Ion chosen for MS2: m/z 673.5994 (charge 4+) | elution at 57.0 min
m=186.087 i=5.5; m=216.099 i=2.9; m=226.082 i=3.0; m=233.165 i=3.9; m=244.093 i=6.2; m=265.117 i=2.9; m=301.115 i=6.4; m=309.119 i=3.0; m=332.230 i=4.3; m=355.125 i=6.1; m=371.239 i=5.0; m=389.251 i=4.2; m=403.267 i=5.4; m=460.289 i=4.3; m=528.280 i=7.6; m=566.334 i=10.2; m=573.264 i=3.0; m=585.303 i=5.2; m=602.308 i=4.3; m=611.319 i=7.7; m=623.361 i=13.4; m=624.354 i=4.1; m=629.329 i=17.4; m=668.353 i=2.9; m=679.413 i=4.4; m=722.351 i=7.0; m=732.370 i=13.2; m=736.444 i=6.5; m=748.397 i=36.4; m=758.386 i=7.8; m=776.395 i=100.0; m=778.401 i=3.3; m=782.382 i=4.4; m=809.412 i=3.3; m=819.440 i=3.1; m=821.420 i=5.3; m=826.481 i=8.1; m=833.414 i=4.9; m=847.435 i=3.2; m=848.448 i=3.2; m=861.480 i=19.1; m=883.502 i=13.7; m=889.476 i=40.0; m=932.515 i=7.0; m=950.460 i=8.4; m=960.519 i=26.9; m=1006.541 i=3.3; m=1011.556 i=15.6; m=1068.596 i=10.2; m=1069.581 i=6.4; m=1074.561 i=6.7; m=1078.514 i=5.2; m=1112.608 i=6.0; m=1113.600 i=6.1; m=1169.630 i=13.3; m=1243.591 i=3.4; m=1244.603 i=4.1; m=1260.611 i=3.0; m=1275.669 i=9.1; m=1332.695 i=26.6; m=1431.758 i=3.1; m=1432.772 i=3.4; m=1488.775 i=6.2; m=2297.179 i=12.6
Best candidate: LREETFIANEGVYTGQFIYAGK[Carbamidomethyl]K
Estimated confidence: leaning
Other contenders: LREETFIANEGVYTGQFIYAGKK[Carbamidomethyl] - doubtful
Localization is not certain.
Observed mass: 2690.368 Da
Fragment matches (first sequence): int(AN) at 186.087 | int(NE-CO) at 216.099 | int(NE-H2O) at 226.082 | int(NE) at 244.093 | int(YT) at 265.117 | int(NEG) at 301.115 | y(2) at 332.230 | a(3) at 371.239 | y(3) at 389.251 | y(4) at 460.289 | b(4) at 528.280 | b(10)++ at 602.308 | b(5)-H2O at 611.319 | y(5) at 623.361 | b(5) at 629.329 | y(6) at 736.444 | a(6) at 748.397 | b(6)-H2O at 758.386 | b(6) at 776.395 | y(14)++ at 809.412 | a(7) at 861.480 | y(7) at 883.502 | b(7) at 889.476 | a(8) at 932.515 | b(8) at 960.519 | y(8) at 1011.556 | y(9) at 1068.596 | b(9) at 1074.561 | y(10) at 1169.630 | b(11)-NH3 at 1243.591 | b(11)-NH3 M+1 at 1244.603 | b(11) at 1260.611 | y(11) at 1332.695 | y(12) at 1431.758 | y(12) M+1 at 1432.772 | y(13) at 1488.775

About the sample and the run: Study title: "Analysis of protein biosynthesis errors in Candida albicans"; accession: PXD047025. Sample origin: Candida albicans. Glass-bead lysis, then 12% SDS-PAGE with 8 gel fractions per lane and in-gel tryptic digestion. C18 nanoLC with a 92 min gradient on a Q Exactive, DDA top-10 HCD. Reinjections used exclusion lists of the most abundant peptides. Sample conditions: strain: T0; genotype: wild type; material: cells; medium: YPD; time: exponential phase (OD 1.0-1.5). enzyme=trypsin. Instrument of acquisition: Q Exactive.